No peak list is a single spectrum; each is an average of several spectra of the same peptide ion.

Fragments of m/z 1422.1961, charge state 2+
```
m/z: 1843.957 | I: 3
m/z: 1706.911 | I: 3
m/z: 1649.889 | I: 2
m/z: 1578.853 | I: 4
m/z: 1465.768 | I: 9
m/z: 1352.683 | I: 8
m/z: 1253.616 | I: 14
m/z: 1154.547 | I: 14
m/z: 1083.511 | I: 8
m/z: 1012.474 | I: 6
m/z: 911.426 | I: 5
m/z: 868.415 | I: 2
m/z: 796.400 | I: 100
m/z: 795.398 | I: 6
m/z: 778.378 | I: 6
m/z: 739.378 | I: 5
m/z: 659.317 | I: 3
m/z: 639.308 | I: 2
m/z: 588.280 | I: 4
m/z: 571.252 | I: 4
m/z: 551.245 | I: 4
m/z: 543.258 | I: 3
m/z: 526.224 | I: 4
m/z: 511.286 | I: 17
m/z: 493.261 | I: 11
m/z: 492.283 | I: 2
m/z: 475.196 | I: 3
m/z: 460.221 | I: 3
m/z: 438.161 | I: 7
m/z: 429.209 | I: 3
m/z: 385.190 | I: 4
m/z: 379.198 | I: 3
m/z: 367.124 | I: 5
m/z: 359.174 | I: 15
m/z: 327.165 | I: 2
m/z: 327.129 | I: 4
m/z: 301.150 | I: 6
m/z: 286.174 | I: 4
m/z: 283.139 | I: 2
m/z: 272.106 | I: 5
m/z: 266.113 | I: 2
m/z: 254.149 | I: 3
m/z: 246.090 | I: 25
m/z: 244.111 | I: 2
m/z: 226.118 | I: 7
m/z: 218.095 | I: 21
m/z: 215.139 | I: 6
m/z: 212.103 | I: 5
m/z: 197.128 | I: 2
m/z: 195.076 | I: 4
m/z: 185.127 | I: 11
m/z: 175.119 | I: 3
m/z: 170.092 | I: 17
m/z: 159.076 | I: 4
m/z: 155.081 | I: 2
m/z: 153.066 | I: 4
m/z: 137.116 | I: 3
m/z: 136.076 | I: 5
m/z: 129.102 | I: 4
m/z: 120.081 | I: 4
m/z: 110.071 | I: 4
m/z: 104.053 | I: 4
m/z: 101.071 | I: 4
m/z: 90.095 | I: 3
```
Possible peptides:
1. NMITGAAQM(+57.02)DGAILVVAATDGPMPQTR(+57.02) | 35%
2. NMITGAAQMDGAILVVAATDGPM(+57.02)PQTR(+57.02) | 20%
Positional isomers that this scan does not fully resolve.
Annotated peaks under the best match:
246.090,b2
218.095,a2
359.174,b3
101.071,immonium Q
588.280,b6
104.053,immonium M
571.252,b6-NH3
460.221,b4
659.317,b7

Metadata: Biological source: Escherichia coli. The experiment used HCD for fragmentation.